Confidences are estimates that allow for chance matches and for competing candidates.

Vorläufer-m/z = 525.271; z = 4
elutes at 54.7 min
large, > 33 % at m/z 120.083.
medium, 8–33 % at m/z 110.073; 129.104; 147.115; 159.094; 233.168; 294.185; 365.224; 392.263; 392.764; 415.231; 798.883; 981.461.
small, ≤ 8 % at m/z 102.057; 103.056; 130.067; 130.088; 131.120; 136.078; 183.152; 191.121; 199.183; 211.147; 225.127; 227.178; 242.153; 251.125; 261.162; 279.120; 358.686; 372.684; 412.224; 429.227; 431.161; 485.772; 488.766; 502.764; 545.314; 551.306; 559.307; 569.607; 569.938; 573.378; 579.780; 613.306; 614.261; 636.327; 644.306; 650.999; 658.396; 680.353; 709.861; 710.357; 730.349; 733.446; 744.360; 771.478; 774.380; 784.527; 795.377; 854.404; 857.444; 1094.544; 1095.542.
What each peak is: 147.115 -> y(1) +K; 294.185 -> y(2) +F; 365.224 -> y(3) +A; 551.306 -> y(4) +W; 680.353 -> y(5) +E; 795.377 -> y(6) +D; 981.461 -> y(7) +W; 1094.544 -> y(8) +I; 730.349 -> y(11) 2+ +NNH; 798.883 -> y(12) 2+ +H; 613.306 -> y(14) 3+ +LQ; 650.999 -> y(15) 3+ +L; 261.162 -> b(2) +FL; 502.764 -> b(8) 2+; 559.307 -> b(9) 2+ +I; 709.861 -> b(11) 2+ +WD; 774.380 -> b(12) 2+ +E; 129.104 -> y(1)-H2O; 130.088 -> y(1)-NH3; 854.404 -> y(13)-NH3 2+; 233.168 -> a(2); 199.183 -> internal LL-CO; 227.178 -> internal LL; 242.153 -> internal LQ; 431.161 -> internal WDE; 102.057 -> Imm-E; 110.073 -> Imm-H; 120.083 -> Imm-F; 159.094 -> Imm-W; 710.357 -> b(11) 2+ isotope; 1095.542 -> y(8) isotope
Putative peptide: FLLQHNNHIWDEWAFK, probability 99%
Modifications: none | Elemental formula: C101H136N26O24 | Intensity explained: 66% | Bond coverage: 12 of 15 | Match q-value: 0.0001 | Neutral mass: 2097.055 Da | Order taken from the database: L3-Q4, N6-H8

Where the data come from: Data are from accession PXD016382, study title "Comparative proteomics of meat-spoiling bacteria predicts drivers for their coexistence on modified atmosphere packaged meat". Sample conditions: material: bacterial cells; medium: meat simulation medium; time: exponential growth phase. The peptides result from digestion with trypsin. Acquisition details: instrument Q Exactive HF-X, fragmentation HCD.